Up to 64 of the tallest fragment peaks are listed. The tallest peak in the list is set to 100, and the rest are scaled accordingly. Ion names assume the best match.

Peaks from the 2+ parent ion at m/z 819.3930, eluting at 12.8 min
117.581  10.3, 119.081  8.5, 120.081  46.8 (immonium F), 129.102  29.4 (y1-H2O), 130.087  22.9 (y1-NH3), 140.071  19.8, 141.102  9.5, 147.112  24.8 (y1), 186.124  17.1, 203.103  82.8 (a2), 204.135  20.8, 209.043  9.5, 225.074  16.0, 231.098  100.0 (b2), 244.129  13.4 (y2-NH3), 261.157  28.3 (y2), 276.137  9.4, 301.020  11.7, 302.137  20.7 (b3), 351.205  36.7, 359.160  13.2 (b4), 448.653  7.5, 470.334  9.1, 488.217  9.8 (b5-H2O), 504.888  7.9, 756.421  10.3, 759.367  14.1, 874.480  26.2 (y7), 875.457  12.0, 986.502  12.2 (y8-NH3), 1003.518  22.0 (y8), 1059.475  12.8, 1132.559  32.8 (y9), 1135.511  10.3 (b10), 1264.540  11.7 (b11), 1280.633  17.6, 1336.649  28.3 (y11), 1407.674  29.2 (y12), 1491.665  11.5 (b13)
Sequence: TEAGFEESQREINK, probability 0.99
Intensity explained: 69%
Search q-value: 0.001
Taxon: Nitrospira moscoviensis
Order not shown by the fragments: T1-E2, S8-R10

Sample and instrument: Organism: Nitrospira moscoviensis. Recorded for this sample: strain: M-1; genome: NZ_CP011801.1; material: cells; medium: NOB mineral salts medium with nitrite; setting: membrane bioreactor, steady state; extract: membrane protein fraction (DDM solubilised). Peptides were produced with trypsin as the protease. Instrument | Q Exactive.